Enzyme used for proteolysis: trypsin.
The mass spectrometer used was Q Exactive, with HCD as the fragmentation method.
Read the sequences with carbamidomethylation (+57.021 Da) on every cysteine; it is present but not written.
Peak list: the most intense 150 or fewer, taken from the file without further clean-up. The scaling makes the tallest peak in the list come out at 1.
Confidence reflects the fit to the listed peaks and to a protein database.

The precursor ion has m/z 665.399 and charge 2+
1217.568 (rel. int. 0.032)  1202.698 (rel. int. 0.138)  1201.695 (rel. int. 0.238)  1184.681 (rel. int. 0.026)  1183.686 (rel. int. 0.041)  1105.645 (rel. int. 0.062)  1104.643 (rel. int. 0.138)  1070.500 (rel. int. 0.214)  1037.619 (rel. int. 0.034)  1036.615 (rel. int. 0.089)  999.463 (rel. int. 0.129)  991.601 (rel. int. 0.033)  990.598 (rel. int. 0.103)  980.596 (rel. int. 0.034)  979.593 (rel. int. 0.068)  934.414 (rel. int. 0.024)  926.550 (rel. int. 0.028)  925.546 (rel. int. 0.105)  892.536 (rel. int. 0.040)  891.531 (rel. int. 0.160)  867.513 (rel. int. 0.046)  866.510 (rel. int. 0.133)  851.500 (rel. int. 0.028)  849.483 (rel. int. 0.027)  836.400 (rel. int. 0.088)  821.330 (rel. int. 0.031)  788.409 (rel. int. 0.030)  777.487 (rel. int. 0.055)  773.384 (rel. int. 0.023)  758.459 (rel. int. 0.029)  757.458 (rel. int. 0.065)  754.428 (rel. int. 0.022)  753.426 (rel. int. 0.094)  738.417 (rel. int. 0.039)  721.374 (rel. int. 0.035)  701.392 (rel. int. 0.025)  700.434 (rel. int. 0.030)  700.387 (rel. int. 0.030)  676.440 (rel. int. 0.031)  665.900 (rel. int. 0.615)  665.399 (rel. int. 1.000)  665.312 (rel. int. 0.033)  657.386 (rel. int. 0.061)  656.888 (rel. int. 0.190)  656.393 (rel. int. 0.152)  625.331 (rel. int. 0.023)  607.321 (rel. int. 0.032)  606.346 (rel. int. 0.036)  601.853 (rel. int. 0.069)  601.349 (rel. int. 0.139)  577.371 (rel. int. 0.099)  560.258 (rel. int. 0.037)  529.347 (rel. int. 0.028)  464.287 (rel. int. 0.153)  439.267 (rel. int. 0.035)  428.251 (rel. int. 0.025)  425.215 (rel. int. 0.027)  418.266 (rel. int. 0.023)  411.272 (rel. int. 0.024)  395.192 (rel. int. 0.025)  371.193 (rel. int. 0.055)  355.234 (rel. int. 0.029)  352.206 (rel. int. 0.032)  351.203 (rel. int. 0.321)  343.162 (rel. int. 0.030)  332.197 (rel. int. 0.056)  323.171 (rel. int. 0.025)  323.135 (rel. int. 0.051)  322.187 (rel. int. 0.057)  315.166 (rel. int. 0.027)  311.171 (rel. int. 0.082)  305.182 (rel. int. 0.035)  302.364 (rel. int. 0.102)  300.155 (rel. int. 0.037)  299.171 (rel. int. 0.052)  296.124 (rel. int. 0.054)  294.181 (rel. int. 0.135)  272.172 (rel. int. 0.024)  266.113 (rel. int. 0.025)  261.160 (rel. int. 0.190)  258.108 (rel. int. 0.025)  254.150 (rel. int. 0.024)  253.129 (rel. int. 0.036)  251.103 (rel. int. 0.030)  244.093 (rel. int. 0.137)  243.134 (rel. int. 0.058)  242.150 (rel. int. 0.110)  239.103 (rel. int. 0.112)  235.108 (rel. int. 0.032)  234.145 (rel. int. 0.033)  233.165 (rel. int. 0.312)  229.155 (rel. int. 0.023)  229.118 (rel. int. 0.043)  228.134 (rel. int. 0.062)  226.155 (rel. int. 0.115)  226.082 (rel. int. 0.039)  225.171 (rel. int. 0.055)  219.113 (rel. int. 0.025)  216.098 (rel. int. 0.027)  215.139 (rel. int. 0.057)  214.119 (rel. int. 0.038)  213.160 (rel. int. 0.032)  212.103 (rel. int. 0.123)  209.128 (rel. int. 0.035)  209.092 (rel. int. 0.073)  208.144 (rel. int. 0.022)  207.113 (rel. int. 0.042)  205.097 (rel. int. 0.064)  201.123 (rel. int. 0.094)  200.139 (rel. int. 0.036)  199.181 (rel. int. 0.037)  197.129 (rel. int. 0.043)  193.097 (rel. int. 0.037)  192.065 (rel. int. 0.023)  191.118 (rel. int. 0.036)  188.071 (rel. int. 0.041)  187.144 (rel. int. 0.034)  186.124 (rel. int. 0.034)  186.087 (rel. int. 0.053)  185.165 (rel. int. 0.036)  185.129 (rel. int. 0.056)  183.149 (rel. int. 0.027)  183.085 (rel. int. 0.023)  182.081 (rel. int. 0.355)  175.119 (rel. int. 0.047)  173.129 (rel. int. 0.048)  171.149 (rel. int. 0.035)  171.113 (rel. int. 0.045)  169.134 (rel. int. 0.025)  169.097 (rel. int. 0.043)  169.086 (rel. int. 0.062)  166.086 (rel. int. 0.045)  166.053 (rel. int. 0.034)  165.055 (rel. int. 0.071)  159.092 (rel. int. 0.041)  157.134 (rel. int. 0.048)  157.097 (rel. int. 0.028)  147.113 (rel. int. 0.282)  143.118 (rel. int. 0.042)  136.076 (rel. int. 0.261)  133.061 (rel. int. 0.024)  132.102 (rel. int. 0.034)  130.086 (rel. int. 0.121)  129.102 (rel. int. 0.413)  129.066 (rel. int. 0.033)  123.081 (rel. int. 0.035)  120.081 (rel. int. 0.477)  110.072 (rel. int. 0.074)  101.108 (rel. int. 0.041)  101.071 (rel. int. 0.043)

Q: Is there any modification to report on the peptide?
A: No.

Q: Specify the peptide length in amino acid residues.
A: Peptide length = 12 residues.

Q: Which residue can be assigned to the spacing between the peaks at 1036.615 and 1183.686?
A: gap=147.071; residue=phenylalanine (F); residue mass=147.068

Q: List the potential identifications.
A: KPNVNTVLIGFK
P(correct): 0.99

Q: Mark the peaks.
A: a1 at 101.108 | imm(F) at 120.081 | y1-H2O at 129.102 | y1-NH3 at 130.086 | y1 at 147.113 | b2-H2O at 208.144 | b2-NH3 at 209.128 | b2 at 226.155 | y2 at 294.181 | int PNV at 311.171 | int VNT at 315.166 | b3-H2O at 322.187 | b3-NH3 at 323.171 | y3 at 351.203 | y3 13C at 352.206 | a4 at 411.272 | int PNVN at 425.215 | int NTVL at 428.251 | b4 at 439.267 | y4 at 464.287 | y5 at 577.371 | y11++ at 601.349 | y11++ 13C at 601.853 | int PNVNTV at 625.331 | precursor-H2O++ at 656.393 | precursor-NH3++ at 656.888 | precursor-NH3++ 13C at 657.386 | precursor++ at 665.399 | precursor++ 13C at 665.900 | y6 at 676.440 | b7 at 753.426 | b7 13C at 754.428 | y7 at 777.487 | b8-NH3 at 849.483 | b8 at 866.510 | b8 13C at 867.513 | y8 at 891.531 | y8 13C at 892.536 | b9 at 979.593 | b9 13C at 980.596 | y9 at 990.598 | y9 13C at 991.601 | b10 at 1036.615 | b10 13C at 1037.619 | y10 at 1104.643 | y10 13C at 1105.645 | b11 at 1183.686 | b11 13C at 1184.681 | y11 at 1201.695 | y11 13C at 1202.698

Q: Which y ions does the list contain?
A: y1, y2, y3, y4, y5, y6, y7, y8, y9, y10 and y11.

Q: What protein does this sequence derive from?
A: Porin family protein (JBJ86_13455, A0AAN5T1Q9), residues 211 to 222 (other genes whose proteins hold it: 3).

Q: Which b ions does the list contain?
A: b2, b4, b7, b8, b9, b10 and b11.

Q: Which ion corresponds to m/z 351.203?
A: At m/z 351.203 the ion is y3, which denotes the last 3 residues (GFK), charge 1+.